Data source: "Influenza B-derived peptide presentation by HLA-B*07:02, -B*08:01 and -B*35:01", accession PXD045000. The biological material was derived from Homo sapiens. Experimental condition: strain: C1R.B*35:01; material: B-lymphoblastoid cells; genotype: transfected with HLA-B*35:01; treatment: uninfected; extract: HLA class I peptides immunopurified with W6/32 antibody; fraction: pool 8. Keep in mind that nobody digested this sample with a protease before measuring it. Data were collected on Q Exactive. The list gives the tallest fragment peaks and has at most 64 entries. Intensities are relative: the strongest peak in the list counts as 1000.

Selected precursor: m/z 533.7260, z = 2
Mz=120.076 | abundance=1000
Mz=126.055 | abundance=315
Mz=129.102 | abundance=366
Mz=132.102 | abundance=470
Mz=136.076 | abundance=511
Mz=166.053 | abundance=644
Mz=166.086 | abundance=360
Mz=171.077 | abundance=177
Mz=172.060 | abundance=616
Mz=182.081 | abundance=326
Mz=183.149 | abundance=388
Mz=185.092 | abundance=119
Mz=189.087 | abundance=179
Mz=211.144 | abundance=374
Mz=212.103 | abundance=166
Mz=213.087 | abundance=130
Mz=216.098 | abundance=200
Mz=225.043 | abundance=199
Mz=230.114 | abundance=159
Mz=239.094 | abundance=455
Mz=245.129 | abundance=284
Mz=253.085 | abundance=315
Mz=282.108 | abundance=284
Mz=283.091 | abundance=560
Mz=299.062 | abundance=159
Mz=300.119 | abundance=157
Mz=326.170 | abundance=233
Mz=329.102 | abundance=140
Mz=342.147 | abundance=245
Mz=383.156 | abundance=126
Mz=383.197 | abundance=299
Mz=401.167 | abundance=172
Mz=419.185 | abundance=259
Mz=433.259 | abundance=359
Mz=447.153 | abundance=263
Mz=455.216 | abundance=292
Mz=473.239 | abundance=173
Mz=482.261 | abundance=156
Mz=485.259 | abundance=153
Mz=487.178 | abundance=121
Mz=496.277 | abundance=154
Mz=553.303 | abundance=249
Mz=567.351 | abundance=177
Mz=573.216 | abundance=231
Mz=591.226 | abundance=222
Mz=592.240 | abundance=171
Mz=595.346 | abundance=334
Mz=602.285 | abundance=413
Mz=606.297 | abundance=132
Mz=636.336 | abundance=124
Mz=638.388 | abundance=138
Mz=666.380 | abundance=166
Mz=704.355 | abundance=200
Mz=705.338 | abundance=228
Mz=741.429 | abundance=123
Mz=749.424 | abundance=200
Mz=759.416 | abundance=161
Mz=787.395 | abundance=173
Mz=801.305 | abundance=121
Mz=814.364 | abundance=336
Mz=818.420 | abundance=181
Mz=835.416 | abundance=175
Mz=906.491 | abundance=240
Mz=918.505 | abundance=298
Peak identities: y1 (166.053); y2-CH4SO (189.087); b2 (245.129); y2 (253.085); y4-CH4SO (401.167); y4-H2O (447.153); b4 (473.239); b5 (602.285); b7 (814.364)
Peptide candidates:
1) FPLDEPDSM[+15.9949] [90%]
Modifications: oxidation on M9
Explained intensity: 16%
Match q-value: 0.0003
Protein match: Microprocessor complex subunit DGCR8 (DGCR8, Q8WYQ5)
Protein positions: 390-398
Taxon: Homo sapiens
Order not shown by the fragments: F1-P2, L3-D4, P6-D7